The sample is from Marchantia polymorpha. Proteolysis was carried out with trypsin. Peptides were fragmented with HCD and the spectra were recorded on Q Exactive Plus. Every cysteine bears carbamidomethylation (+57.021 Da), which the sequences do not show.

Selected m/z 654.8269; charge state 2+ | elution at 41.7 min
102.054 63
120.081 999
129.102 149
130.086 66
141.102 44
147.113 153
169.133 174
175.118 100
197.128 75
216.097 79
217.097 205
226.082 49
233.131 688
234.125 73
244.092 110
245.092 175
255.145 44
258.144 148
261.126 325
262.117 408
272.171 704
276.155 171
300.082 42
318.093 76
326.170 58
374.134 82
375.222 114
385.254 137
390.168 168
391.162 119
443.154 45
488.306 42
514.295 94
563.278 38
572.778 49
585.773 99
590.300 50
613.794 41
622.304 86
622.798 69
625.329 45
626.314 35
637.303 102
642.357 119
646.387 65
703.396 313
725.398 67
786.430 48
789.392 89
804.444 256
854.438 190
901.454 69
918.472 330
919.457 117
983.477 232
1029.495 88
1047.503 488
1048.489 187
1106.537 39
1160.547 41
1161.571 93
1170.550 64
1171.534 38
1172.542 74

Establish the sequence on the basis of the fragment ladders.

The neutral mass calculated from the precursor m/z 654.8269 and charge 2+ is 1307.639 Da.

y series from the C-terminal end, starting value H2O + H+ (19.018):
y1 147.113: +128.095 = K
y2 276.155: +129.042 = E
y3 375.222: +99.067 = V
y4 488.306: +113.084 = L/I
y 703.396: +215.090 = maybe N + T, or Q + S; order not shown
y 804.444: +101.048 = T
y 1161.571: +357.127 = a gap, left open
The gap from the last y ion to the whole peptide (MH+) is 147.08, which corresponds to F

b series, read from the N-terminus, beginning at a proton (1.007):
b2 262.117: +261.110 = maybe F + N; order not shown
b3 391.162: +129.045 = E

The complement of y 1161.571 lies 114.03 from b 262.117: N
The complement of y 804.444 lies 114.05 from b 391.162: N

Combined: FNENT<215.090>LVEK. These steps give only the mass of each gap. Mass does not tell L from I, so L stands for either.

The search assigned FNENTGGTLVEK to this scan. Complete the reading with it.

Gap 215.090 -> GGT (215.091)
The peptide's calculated mass is 1307.636 Da.

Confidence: 99%
Annotation: [(120.081, "Imm-F"), (262.117, "b2"), (703.396, "y7"), (804.444, "y8"), (245.092, "b2-NH3"), (276.155, "y2"), (147.113, "y1"), (129.102, "y1-H2O"), (258.144, "y2-H2O"), (391.162, "b3"), (375.222, "y3"), (1161.571, "y11"), (374.134, "b3-NH3"), (216.097, "int. TGG"), (234.125, "a2"), (901.454, "y9-NH3"), (130.086, "y1-NH3"), (102.054, "Imm-E"), (572.778, "y11-NH3^2+"), (786.430, "y8-H2O"), (488.306, "y4")]